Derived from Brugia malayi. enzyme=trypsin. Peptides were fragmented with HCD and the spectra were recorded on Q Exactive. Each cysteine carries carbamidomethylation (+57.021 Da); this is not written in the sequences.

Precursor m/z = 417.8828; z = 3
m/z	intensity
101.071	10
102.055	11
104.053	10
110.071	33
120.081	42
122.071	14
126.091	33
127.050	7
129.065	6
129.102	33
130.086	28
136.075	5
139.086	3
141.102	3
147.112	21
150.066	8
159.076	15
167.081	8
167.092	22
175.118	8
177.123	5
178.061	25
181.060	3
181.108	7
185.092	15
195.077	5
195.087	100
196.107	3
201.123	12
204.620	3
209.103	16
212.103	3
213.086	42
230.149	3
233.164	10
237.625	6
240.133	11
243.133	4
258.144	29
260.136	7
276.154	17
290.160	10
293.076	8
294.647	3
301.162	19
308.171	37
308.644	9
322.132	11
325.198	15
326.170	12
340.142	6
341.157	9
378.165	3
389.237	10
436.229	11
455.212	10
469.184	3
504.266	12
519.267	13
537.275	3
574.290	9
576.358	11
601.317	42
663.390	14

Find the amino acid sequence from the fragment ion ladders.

The precursor's neutral mass is 1250.627 Da, given m/z 417.8828 and charge 3+.

Take water plus a proton (19.018) as the start and read the y series from the C-terminus:
y1 147.112: +128.094 = K
y2 276.154: +129.042 = E
y3 389.237: +113.083 = L/I
y4 504.266: +115.029 = D
y5 601.317: +97.051 = P
Interval from the last y ion to the full peptide (MH+): 650.32 = residues left unassigned

b series from the N-terminal end, starting value H+ (1.007):
b2 195.087: +194.080 = a mass that would fit G + H
b3 308.171: +113.084 = L/I
b4 436.229: +128.058 = Q
b5 537.275: +101.046 = T

Given the precursor mass, the b ion at 537.275 and the y ion at 601.317 break bonds that are 114.05 apart: N

Sequence with mass gaps: (194.080 Da)LQTNPDLEK. I and L are not distinguished.

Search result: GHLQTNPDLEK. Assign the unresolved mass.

GH weighs 194.080, for the gap of 194.080.
The peptide's calculated mass is 1250.626 Da.

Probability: 99%
Labelled peaks: b2 at 195.087, internal PD at 213.086, y5 at 601.317, b3 at 308.171, immonium H at 110.071, y1-H2O at 129.102, y2-H2O at 258.144, y1-NH3 at 130.086, a2 at 167.092, y1 at 147.112, y5^2 at 301.162, y2 at 276.154, internal PD-CO at 185.092, b5-H2O at 519.267, internal PDL at 326.170, y4 at 504.266, immonium E at 102.055, b4 at 436.229, y3 at 389.237, immonium Q at 101.071, b3-H2O at 290.160, internal PDLE at 455.212, b5-H2O^2 at 260.136, internal LE at 243.133, b5 at 537.275, internal NP at 212.103